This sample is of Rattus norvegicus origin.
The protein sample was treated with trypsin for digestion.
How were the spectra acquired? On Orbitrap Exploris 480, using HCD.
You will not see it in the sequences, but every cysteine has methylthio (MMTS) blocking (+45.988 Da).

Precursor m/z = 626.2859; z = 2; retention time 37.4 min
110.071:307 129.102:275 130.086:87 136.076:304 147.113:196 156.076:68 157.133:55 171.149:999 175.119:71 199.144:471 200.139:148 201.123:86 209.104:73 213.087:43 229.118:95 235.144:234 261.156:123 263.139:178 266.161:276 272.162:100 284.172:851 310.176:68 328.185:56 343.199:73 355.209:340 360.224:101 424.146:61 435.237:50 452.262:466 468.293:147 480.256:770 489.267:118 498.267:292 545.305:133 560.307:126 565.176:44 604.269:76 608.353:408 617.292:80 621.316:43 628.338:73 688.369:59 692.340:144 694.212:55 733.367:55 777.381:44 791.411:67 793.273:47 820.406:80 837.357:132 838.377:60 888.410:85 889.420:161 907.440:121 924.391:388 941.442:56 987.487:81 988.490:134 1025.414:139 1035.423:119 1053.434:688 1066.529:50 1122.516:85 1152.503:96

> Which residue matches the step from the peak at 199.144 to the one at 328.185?
The two peaks differ by 129.041; this matches glutamate (E), residue mass 129.043.

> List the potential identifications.
VVESCQAEVNK
Match probability: 0.90

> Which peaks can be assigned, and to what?
| m/z | ion |
|---|---|
| 171.15 | a_2 |
| 1053.43 | y_9 |
| 199.14 | b_2 |
| 924.39 | y_8 |
| 129.10 | y_1-H2O |
| 147.11 | y_1 |
| 837.36 | y_7 |
| 560.31 | y_5 |
| 261.16 | y_2 |
| 1035.42 | y_9-H2O |
| 489.27 | y_4 |
| 360.22 | y_3 |
| 1152.50 | y_10 |
| 130.09 | y_1-NH3 |
| 343.20 | y_3-NH3 |
| 310.18 | b_3-H2O |
| 688.37 | y_6 |
| 328.19 | b_3 |

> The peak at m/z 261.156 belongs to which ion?
The peak at m/z 261.156 is the ion y_2, which here means the last 2 residues (NK), charge 1+.

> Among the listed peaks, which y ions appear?
y1, y2, y3, y4, y5, y6, y7, y8, y9 and y10.

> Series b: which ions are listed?
b2 and b3.